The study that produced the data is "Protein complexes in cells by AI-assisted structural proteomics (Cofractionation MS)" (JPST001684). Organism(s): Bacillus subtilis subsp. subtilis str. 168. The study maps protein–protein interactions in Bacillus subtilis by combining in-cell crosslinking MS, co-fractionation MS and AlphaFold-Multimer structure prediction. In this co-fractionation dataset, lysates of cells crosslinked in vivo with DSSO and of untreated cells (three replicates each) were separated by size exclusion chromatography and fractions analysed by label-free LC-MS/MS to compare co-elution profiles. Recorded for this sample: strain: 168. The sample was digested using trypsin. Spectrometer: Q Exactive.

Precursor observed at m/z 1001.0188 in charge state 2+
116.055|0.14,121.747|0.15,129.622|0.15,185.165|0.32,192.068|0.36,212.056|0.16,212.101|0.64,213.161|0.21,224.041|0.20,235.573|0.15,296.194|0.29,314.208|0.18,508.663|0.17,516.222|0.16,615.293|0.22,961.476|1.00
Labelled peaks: y11 961.476, b2 213.161, b3 314.208, b3-H2O 296.194, a2 185.165, int. NP 212.101
First choice: IVTLEGDVVNPGGSMTGGAVK 60%; else none of these 40%
Precursor neutral mass: 2000.023 Da